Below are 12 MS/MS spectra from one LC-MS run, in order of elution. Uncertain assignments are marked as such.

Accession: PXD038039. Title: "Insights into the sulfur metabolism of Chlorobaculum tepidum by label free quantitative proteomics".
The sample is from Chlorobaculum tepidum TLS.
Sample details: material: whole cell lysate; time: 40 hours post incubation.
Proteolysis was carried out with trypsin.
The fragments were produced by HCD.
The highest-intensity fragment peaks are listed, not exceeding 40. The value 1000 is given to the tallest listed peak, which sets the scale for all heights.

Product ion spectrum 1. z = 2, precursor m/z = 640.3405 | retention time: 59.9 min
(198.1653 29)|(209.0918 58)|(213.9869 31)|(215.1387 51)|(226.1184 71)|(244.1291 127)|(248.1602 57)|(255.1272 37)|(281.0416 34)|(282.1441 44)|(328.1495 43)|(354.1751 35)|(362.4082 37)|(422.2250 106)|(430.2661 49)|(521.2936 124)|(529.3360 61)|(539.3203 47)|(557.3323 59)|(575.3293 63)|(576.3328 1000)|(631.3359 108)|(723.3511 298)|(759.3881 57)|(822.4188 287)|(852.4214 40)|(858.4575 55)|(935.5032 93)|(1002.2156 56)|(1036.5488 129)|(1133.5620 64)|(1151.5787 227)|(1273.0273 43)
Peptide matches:
* KDTLVSDVSSTK (confident)
Fragment ions: 215.1387 [internal-TL], 226.1184 [b2-18], 244.1291 [b2], 248.1602 [y2], 328.1495 [b3-17], 422.2250 [y4], 521.2936 [y5], 529.3360 [a5], 539.3203 [b5-18], 557.3323 [b5], 631.3359 [precursor-18(2+)], 723.3511 [y7], 759.3881 [b7], 822.4188 [y8], 858.4575 [b8], 935.5032 [y9], 1036.5488 [y10], 1133.5620 [b11], 1151.5787 [y11]

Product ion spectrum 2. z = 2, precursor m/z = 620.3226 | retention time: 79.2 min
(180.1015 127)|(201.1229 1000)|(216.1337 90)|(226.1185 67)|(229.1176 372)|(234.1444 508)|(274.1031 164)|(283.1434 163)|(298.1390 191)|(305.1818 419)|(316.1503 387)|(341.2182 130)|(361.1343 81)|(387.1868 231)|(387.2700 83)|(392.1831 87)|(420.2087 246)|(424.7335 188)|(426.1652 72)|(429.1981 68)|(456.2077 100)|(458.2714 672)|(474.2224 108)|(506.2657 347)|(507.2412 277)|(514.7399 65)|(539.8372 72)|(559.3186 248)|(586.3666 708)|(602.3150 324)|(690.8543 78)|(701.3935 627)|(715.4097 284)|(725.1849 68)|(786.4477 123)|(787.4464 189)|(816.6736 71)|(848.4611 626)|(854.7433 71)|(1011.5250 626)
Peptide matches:
* DIYFDKPVSR (confident)
Fragment ions: 201.1229 [a2], 229.1176 [b2], 392.1831 [b3], 424.7335 [y7(2+)], 426.1652 [internal-YFD], 458.2714 [y4], 506.2657 [y8(2+)], 586.3666 [y5], 701.3935 [y6], 848.4611 [y7], 1011.5250 [y8]
Looks chimeric with: LM[Oxidation]AHDENNEAGVGDLVR [z=3] - 387.2700 [y3], 559.3186 [y5], 715.4097 [y7], 786.4477 [y8]

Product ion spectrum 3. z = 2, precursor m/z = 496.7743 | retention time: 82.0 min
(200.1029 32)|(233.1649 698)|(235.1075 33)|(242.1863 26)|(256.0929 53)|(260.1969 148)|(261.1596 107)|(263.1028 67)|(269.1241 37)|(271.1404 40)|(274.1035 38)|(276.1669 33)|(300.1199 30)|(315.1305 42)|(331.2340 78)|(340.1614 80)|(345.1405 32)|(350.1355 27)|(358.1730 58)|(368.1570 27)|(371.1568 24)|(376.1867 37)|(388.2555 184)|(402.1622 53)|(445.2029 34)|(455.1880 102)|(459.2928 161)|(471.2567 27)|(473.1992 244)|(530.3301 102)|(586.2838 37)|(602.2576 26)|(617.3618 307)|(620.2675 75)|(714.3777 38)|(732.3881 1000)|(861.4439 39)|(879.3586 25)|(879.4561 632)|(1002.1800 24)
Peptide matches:
* IFDSAAGAIK (confident)
Fragment ions: 200.1029 [internal-AAG], 233.1649 [a2], 235.1075 [internal-FD-28], 242.1863 [y2-18], 256.0929 [internal-DSA-18], 260.1969 [y2], 261.1596 [b2], 263.1028 [internal-FD], 271.1404 [internal-AAGA], 274.1035 [internal-DSA], 331.2340 [y3], 345.1405 [internal-DSAA], 350.1355 [internal-FDS], 358.1730 [b3-18], 376.1867 [b3], 388.2555 [y4], 459.2928 [y5], 530.3301 [y6], 617.3618 [y7], 714.3777 [y8-18], 732.3881 [y8], 861.4439 [y9-18], 879.4561 [y9]

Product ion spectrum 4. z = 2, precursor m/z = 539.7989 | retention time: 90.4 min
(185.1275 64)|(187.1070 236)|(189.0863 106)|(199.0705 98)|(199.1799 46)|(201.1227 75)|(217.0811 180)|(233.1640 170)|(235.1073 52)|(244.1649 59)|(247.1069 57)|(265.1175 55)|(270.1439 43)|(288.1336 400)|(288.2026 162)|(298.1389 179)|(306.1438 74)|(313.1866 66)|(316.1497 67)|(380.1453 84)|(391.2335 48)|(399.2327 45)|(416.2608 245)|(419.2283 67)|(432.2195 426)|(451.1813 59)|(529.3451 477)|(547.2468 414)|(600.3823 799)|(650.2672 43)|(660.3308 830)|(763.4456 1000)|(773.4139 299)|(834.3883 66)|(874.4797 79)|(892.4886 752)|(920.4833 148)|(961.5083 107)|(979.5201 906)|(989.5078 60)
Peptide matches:
* VSEYALQLR (confident)
Fragment ions: 185.1275 [internal-AL], 187.1070 [b2], 189.0863 [internal-SE-28], 199.0705 [internal-SE-18], 217.0811 [internal-SE], 235.1073 [internal-YA], 288.2026 [y2], 298.1389 [b3-18], 313.1866 [internal-ALQ], 316.1497 [b3], 380.1453 [internal-SEY], 399.2327 [y3-17], 416.2608 [y3], 451.1813 [internal-SEYA], 529.3451 [y4], 600.3823 [y5], 763.4456 [y6], 874.4797 [y7-18], 892.4886 [y7], 961.5083 [y8-18], 979.5201 [y8]

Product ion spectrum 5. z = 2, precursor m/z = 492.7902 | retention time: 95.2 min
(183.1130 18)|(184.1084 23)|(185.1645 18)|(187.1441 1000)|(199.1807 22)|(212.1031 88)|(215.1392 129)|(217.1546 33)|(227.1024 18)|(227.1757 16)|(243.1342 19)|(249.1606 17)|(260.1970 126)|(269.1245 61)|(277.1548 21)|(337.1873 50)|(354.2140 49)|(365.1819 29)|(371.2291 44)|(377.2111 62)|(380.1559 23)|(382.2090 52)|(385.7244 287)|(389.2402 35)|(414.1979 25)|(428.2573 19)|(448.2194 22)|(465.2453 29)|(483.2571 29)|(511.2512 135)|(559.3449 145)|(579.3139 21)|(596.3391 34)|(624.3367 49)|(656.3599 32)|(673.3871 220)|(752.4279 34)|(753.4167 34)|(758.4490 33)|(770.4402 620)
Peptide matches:
* TLPNGLELK (confident)
Fragment ions: 184.1084 [internal-PN-28], 187.1441 [a2], 212.1031 [internal-PN], 215.1392 [b2], 243.1342 [internal-LE], 260.1970 [y2], 269.1245 [internal-PNG], 371.2291 [y3-18], 377.2111 [y7-17(2+)], 382.2090 [internal-LPNG], 385.7244 [y7(2+)], 389.2402 [y3], 414.1979 [internal-NGLE], 465.2453 [b5-18], 483.2571 [b5], 511.2512 [internal-PNGLE], 559.3449 [y5], 579.3139 [b6-17], 596.3391 [b6], 624.3367 [internal-PNGLEL], 656.3599 [y6-17], 673.3871 [y6], 752.4279 [y7-18], 753.4167 [y7-17], 770.4402 [y7]

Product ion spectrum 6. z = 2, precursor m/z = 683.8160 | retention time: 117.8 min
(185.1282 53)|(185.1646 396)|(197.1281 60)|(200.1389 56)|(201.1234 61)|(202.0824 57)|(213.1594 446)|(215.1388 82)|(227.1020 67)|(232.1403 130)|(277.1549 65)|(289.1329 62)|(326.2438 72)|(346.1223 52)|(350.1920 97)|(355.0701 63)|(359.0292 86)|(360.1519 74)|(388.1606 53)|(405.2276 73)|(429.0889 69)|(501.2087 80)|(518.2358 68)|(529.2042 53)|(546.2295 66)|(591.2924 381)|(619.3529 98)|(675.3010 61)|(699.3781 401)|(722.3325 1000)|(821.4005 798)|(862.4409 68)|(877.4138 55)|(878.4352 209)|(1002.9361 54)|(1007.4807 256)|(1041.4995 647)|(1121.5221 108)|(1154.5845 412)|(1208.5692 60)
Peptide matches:
* ASSNWVMGEVMR (confident)
Fragment ions: 202.0824 [internal-SN], 289.1329 [y2-17], 360.1519 [b4], 388.1606 [internal-SNW], 405.2276 [y3], 518.2358 [a5], 529.2042 [b5-17], 546.2295 [b5], 591.2924 [y5], 675.3010 [precursor-17(2+)], 722.3325 [y6], 821.4005 [y7], 1007.4807 [y8], 1121.5221 [y9]

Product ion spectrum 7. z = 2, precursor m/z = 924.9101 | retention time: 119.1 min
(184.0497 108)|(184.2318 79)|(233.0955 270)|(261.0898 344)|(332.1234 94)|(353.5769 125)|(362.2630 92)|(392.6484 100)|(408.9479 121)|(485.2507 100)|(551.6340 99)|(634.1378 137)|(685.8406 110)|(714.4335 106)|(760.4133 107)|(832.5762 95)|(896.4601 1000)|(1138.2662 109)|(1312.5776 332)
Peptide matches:
* EMLYGDEDPSQVYFR (fairly confident)
Fragment ions: 233.0955 [a2], 261.0898 [b2], 485.2507 [y3], 896.4601 [y7], 1312.5776 [y11]

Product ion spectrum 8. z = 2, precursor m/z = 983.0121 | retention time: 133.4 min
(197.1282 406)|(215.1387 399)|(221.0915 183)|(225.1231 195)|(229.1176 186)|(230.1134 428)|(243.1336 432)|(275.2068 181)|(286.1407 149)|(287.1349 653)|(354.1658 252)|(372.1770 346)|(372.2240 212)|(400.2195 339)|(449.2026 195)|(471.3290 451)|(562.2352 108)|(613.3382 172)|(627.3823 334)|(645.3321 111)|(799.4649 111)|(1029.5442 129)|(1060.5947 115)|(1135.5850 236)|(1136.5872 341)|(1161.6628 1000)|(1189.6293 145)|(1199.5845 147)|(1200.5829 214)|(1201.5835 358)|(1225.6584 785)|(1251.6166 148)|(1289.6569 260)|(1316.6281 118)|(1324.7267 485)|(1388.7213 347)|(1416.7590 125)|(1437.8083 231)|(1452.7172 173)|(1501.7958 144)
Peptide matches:
* TQGIIYPVM[Oxidation]M[Oxidation]ATPELIR (fairly confident)
Fragment ions: 230.1134 [b2], 287.1349 [b3], 372.2240 [a4], 400.2195 [b4], 562.2352 [internal-PVM[Oxidation]M[Oxidation]A], 627.3823 [y5], 645.3321 [y11(2+)], 799.4649 [y7], 1029.5442 [y9-64], 1225.6584 [y11-64], 1289.6569 [y11], 1388.7213 [y12-64], 1452.7172 [y12]

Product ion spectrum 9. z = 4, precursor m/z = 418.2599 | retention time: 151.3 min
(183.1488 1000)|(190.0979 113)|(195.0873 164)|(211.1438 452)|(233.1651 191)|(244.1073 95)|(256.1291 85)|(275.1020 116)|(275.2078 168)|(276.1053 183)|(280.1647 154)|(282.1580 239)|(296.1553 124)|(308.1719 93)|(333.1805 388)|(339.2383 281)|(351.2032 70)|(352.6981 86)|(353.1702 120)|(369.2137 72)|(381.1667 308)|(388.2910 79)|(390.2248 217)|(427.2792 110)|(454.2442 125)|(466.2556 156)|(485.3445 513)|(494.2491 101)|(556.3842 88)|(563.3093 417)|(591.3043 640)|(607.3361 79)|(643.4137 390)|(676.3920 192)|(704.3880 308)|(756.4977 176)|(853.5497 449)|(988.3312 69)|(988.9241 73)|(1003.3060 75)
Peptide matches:
* IPIWGHIPLSAPLKK (confident)
Fragment ions: 183.1488 [a2], 195.0873 [internal-GH], 211.1438 [b2], 244.1073 [internal-WG], 256.1291 [internal-SAP], 275.2078 [y2], 308.1719 [internal-GHI], 339.2383 [internal-PLK], 352.6981 [b6(2+)], 369.2137 [internal-PLSA], 381.1667 [internal-WGH], 388.2910 [y3], 427.2792 [y8(2+)], 454.2442 [internal-PIWG], 485.3445 [y4], 494.2491 [internal-IWGH], 556.3842 [y5], 591.3043 [internal-PIWGH], 643.4137 [y6], 676.3920 [a6], 704.3880 [b6], 756.4977 [y7], 853.5497 [y8]

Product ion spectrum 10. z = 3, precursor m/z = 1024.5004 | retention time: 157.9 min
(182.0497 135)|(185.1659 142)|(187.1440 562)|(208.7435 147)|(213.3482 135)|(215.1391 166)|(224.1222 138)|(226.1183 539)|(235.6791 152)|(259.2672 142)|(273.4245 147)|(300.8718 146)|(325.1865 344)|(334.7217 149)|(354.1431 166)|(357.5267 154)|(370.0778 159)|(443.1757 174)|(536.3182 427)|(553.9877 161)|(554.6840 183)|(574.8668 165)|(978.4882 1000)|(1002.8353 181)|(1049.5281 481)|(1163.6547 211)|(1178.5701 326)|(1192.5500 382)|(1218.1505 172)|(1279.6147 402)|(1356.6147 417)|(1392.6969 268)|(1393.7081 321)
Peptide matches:
* TIMGGIHSTFM[Oxidation]YPQVLTEAPETDYVVR (tentative)
* TIM[Oxidation]GGIHSTFMYPQVLTEAPETDYVVR (tentative)
Too few site-determining ions to place the modification firmly.
Fragment ions under the best match: 187.1440 [a2], 215.1391 [b2], 226.1183 [internal-PQ], 325.1865 [internal-PQV], 443.1757 [internal-PETD], 536.3182 [y4], 978.4882 [y8], 1049.5281 [y9], 1178.5701 [y10], 1192.5500 [b11], 1279.6147 [y11], 1392.6969 [y12], 1393.7081 [y12 M+1]

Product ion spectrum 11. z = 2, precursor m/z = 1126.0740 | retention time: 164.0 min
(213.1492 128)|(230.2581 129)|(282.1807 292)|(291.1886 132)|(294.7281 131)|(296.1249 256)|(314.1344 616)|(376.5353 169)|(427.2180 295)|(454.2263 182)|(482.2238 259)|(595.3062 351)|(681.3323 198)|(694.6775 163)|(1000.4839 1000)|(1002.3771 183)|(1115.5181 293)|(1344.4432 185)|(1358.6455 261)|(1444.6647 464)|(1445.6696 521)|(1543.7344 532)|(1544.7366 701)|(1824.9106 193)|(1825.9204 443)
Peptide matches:
* IPTDPAIVSEIDGYVSFGSQR (fairly confident)
Fragment ions: 282.1807 [internal-PAI], 296.1249 [internal-PTD-18], 314.1344 [internal-PTD], 427.2180 [b4], 482.2238 [internal-PTDPA], 595.3062 [b6], 681.3323 [y6], 1000.4839 [y9], 1115.5181 [y10], 1444.6647 [y13], 1445.6696 [y13 M+1], 1543.7344 [y14], 1544.7366 [y14 M+1], 1824.9106 [y17]

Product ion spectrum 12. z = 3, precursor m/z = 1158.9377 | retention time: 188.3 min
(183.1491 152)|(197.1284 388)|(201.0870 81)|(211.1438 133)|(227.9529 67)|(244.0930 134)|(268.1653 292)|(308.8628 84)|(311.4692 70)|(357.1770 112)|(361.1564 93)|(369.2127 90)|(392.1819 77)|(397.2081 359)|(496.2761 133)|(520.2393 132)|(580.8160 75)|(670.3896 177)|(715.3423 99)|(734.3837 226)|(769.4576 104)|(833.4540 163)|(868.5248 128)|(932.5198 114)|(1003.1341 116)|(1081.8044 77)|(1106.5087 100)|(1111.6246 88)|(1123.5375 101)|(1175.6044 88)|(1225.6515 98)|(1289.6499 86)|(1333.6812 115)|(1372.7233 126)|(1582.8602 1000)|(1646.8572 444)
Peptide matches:
* YIDQINSAFAPIPVAEVPLFNNEVVGLEM[Oxidation]LR (fairly confident)
Fragment ions: 268.1653 [internal-PVA], 357.1770 [internal-IDQ], 392.1819 [b3], 397.2081 [internal-PVAE], 496.2761 [internal-PVAEV], 520.2393 [b4], 670.3896 [y6-64], 715.3423 [internal-PLFNNE], 734.3837 [y6], 769.4576 [y7-64], 833.4540 [y7], 868.5248 [y8-64], 932.5198 [y8], 1106.5087 [b10-17], 1123.5375 [b10], 1175.6044 [y10], 1225.6515 [y11-64], 1289.6499 [y11], 1333.6812 [b12], 1372.7233 [y12-64], 1582.8602 [y14-64], 1646.8572 [y14]